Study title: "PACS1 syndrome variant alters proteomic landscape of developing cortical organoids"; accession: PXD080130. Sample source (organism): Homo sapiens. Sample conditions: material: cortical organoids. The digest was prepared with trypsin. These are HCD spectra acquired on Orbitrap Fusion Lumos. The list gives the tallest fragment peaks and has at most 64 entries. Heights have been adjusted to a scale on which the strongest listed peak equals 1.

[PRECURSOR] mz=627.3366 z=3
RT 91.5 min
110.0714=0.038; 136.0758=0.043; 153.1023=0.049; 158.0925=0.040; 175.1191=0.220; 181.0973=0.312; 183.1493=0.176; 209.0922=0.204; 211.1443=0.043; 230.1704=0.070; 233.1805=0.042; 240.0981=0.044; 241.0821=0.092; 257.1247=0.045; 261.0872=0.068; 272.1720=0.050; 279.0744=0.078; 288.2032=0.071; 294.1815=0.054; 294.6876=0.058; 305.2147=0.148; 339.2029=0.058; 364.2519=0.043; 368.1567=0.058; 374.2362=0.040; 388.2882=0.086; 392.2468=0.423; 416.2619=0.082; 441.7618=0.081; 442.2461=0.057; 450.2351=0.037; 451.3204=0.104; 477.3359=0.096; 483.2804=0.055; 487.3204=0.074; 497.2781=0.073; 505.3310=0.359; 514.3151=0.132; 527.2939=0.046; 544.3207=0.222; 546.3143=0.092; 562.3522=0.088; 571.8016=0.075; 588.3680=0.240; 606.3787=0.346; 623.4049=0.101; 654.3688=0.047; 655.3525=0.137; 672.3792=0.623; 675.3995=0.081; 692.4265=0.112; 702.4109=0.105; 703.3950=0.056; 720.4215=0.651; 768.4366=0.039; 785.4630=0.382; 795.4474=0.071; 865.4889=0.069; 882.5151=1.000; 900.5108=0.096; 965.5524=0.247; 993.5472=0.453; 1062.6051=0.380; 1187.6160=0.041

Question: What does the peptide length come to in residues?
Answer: 13 residues in total.

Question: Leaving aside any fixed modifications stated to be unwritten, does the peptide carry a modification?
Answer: Yes. Modification entry: a TMTpro tag on the N-terminus and phosphorylation on T6.

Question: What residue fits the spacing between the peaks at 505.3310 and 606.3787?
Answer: For a gap of 101.0477, the match is threonine (T), with residue mass 101.0477.

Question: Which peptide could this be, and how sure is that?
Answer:
1) [TMTpro]-SLTNPT[Phospho]PIQQQLR [99%]

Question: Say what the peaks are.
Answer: 158.0925 [y1-NH3]; 175.1191 [y1]; 183.1493 [internal PI-CO]; 211.1443 [internal PI]; 257.1247 [internal QQ]; 279.0744 [internal PT[Phospho]]; 288.2032 [y2]; 305.2147 [whole tag]; 339.2029 [internal PIQ]; 364.2519 [a1]; 392.2468 [b1]; 416.2619 [y3]; 441.7618 [y7++]; 477.3359 [a2]; 483.2804 [y8-H3PO4++]; 487.3204 [b2-H2O]; 505.3310 [b2]; 527.2939 [y4-NH3]; 544.3207 [y4]; 588.3680 [b3-H2O]; 606.3787 [b3]; 655.3525 [y5-NH3]; 672.3792 [y5]; 692.4265 [a4]; 702.4109 [b4-H2O]; 703.3950 [b4-NH3]; 720.4215 [b4]; 768.4366 [y6-NH3]; 785.4630 [y6]; 865.4889 [y7-NH3]; 882.5151 [y7]; 900.5108 [b6-H3PO4]; 965.5524 [y8-H3PO4]; 1062.6051 [y9-H3PO4]

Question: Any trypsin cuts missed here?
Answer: No site was missed.

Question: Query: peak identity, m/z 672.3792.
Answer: m/z 672.3792 corresponds to y5, i.e. the last 5 residues (QQQLR), charge 1+.